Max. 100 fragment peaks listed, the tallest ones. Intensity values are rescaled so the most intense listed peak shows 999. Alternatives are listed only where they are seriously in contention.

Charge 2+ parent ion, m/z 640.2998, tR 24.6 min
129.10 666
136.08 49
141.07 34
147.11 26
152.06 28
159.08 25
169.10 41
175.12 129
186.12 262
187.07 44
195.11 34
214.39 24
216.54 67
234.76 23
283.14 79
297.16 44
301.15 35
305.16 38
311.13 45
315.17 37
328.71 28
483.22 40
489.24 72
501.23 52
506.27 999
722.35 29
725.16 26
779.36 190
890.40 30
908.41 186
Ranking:
- ADGKEGTDPSFR, 99%
PTMs: none
Calculated monoisotopic mass: 1278.5840 Da
Error: +0.8 ppm
Explained intensity: 64%
Cleavages seen: 6 of 11
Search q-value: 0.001
Protein match: Proteasome subunit alpha type (NFIA_066000, A1D6U2)
Residues: 228-239
Observed mass: 1278.585 Da
Residues the ladder does not order: A1-D2, G3-K4, T7-D8, P9-F11
Peak identities:
175.12 → y1
506.27 → y4
722.35 → y6
779.36 → y7
908.41 → y8
187.07 → b2
501.23 → b5
305.16 → y2-NH3
489.24 → y4-NH3
890.40 → y8-H2O
483.22 → b5-H2O
159.08 → a2
186.12 → internal-GK
297.16 → internal-GKE-H2O
315.17 → internal-GKE

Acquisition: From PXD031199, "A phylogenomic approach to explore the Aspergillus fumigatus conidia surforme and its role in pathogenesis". Recorded for this sample: material: conidial surface peptides (trypsin shaving); medium: potato dextrose agar. Protein cleavage by trypsin. For these measurements the instrument was Q Exactive HF.